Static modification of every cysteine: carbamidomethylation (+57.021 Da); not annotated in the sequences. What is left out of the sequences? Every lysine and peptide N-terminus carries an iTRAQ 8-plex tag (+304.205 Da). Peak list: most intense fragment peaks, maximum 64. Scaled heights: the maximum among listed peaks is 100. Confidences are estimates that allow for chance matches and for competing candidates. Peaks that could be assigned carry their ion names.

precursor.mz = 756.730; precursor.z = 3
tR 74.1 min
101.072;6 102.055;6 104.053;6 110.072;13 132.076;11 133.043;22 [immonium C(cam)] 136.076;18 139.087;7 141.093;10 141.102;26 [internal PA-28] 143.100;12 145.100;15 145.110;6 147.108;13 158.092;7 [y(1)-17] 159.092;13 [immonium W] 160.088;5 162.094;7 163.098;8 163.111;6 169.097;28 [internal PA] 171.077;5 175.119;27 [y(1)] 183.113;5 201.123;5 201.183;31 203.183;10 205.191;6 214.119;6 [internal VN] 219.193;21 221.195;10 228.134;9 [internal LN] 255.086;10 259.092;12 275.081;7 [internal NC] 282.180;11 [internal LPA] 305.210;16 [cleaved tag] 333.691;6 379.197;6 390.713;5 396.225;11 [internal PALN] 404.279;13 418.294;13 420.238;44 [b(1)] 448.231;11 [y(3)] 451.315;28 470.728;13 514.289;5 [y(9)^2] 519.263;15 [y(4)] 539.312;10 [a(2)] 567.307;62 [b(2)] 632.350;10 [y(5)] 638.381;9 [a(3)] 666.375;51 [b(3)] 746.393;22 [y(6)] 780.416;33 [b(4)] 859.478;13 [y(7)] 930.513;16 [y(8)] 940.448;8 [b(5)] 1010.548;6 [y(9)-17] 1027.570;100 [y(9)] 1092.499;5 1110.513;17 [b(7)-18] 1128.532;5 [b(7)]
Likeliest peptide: DFVNCSTLPALNLASWR (prob. 0.99)
PTMs: only the fixed ones
Monoisotopic mass: 2267.1675 Da
Species: Homo sapiens
Observed mass: 2267.168 Da
Order not shown by the fragments: S6-T7, S15-W16

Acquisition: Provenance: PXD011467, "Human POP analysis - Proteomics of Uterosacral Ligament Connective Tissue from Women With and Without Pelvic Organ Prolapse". Origin (species): Homo sapiens. Proteolysis: trypsin. Spectra were acquired on Q Exactive.